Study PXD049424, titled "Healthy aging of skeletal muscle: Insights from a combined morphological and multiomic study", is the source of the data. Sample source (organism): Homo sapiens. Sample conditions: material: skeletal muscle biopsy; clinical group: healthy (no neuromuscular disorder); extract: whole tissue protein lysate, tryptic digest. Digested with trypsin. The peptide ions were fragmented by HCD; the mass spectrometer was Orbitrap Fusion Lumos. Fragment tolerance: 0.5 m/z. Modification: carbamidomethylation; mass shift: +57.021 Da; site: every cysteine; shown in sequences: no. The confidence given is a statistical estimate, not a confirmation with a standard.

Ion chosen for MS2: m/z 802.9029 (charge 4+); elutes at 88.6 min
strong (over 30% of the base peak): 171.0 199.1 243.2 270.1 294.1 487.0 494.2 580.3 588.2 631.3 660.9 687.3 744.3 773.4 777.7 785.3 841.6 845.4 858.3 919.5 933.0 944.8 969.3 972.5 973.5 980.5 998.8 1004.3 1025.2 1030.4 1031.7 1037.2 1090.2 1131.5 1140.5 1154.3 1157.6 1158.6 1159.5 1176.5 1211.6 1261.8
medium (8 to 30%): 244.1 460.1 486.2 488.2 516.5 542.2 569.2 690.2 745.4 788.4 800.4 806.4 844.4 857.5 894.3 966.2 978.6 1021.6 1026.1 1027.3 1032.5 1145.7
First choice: TPAGNFVTLEEGKGDLEEYGQDLLHTVFK with an M+1 precursor
Est. probability: 0.65
Close rivals: TPAGNFVTLEEGKGDLEEYGQ(+0.98)DLLHTVFK, probability 0.20; something else, probability 0.15
From protein: Nicotinamide phosphoribosyltransferase (NAMPT, P43490) | Measured neutral mass: 3207.582 Da (M+1 peak)
Ions assigned for the first candidate: y8 = 972.5, a2 = 171.0, b18^2 = 944.8, y4 = 494.2, y10 = 1157.6, y5 = 631.3, y2 = 294.1, b2 = 199.1, y6 = 744.3, y8 13C = 973.5, b10 = 1030.4, y20^2 = 1154.3, y18^2 = 1025.2, y11^2 = 660.9, b22^2 = 1176.5, b7 = 687.3, b6 = 588.2, b3 = 270.1, y7 = 857.5, y6 13C = 745.4, b16-18^2 = 806.4, b8 = 788.4